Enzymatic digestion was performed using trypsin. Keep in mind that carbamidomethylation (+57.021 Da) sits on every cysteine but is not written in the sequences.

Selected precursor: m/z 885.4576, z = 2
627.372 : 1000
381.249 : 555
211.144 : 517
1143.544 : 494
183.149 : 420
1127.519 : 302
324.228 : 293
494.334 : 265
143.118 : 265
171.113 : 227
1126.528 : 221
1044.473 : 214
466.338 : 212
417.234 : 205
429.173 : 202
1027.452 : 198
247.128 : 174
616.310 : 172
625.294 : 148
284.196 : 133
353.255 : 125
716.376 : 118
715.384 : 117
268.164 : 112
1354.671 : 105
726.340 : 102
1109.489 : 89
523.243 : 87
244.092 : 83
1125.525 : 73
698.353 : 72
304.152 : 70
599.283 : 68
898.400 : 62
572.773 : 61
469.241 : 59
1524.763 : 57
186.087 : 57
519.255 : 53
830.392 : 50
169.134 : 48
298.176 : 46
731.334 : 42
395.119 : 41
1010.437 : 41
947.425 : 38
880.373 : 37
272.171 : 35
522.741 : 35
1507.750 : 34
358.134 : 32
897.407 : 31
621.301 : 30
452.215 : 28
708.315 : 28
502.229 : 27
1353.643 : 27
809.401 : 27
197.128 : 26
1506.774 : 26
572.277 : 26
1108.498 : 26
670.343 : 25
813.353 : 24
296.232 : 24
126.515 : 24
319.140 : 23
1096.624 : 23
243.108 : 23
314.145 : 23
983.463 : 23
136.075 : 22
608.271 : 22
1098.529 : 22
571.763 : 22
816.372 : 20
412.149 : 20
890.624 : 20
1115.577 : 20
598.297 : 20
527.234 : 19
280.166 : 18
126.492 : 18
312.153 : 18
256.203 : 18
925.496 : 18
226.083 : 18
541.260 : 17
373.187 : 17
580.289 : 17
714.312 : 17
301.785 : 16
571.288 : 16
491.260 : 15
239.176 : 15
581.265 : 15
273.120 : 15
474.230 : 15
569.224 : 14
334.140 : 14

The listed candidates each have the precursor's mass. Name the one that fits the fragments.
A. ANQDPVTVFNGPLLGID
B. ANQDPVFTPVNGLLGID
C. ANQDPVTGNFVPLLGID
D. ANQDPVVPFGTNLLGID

Candidate C, ANQDPVTGNFVPLLGID. Matched b and y ions: 10 for A, 7 for B, 12 for C and 7 for D.

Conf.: confident
Ions assigned:
247.128 → y2
304.152 → y3
417.234 → y4
627.372 → y6
186.087 → b2
314.145 → b3
429.173 → b4
625.294 → b6
726.340 → b7
897.407 → b9
1044.473 → b10
1143.544 → b11
412.149 → b4-NH3
608.271 → b6-NH3
880.373 → b9-NH3
1027.452 → b10-NH3
1125.525 → b11-H2O
273.120 → internal TGN
280.166 → internal PVT-H2O
284.196 → internal LLG
298.176 → internal PVT
312.153 → internal DPV
319.140 → internal GNF
324.228 → internal PLL
358.134 → internal NQD
381.249 → internal PLLG
469.241 → internal PVTGN
494.334 → internal PLLGI
616.310 → internal PVTGNF